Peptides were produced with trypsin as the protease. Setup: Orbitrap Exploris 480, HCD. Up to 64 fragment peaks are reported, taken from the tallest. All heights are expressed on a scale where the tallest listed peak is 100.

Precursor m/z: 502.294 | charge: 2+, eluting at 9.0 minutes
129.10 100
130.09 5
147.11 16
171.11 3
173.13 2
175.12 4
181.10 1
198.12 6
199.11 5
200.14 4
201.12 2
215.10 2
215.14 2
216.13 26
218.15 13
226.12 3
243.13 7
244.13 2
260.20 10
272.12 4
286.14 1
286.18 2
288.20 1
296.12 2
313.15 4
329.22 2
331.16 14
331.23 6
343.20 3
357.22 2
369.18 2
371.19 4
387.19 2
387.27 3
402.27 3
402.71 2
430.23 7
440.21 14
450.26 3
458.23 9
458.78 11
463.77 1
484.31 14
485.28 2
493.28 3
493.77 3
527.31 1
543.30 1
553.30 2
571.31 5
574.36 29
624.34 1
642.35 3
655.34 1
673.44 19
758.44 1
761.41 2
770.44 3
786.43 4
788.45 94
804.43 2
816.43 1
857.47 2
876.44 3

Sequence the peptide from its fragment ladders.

The 2+ precursor at m/z 502.294 corresponds to a neutral mass of 1002.573 Da.

From a start of water plus a proton (19.018), the y ions read from the C-terminal end:
y1 147.11: +128.09 = K
y2 218.15: +71.04 = A
y3 331.23: +113.08 = L/I
y4 402.27: +71.04 = A
y6 574.36: +172.09 = maybe A + T; order not shown
y8 788.45: +214.09 = maybe D + V; order not shown
Whole peptide (MH+) minus the last y ion: 215.13 = maybe K + S; order not shown

b ladder (N-terminus first), start = proton (1.007):
b2 216.13: +215.12 = maybe K + S; order not shown
b3 331.16: +115.03 = D
b4 430.23: +99.07 = V
b 786.43: +356.20 = unidentified residues
b 857.47: +71.04 = A
MH+ minus water minus the last b ion: 128.10 = K

Sequence with mass gaps: <gap 215.12>DV<gap 172.09>ALAK. L stands for leucine or isoleucine, which have the same mass.

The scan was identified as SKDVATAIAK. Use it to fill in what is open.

215.12 = SK (calculated 215.127)
172.09 = AT (calculated 172.085)
Total: 1002.571 Da calculated, 1002.573 Da from the precursor.

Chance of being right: 0.99
Peak assignments: y1 147.11, y2 218.15, y3 331.23, y4 402.27, y6 574.36, y8 788.45, y9^2+ 458.78, b2 216.13, b3 331.16, b4 430.23, b8 786.43, b9 857.47, y1-H2O 129.10, y1-NH3 130.09, y2-H2O 200.14, y2-NH3 201.12, y8-H2O 770.44, b2-H2O 198.12, b2-NH3 199.11, b3-H2O 313.15, b7-H2O 655.34, a8 758.44, internal-VA 171.11, internal-DV 215.10, internal-KD 244.13, internal-DVA 286.14, internal-TAI 286.18, internal-KDV 343.20, internal-ATAI 357.22, internal-DVAT 387.19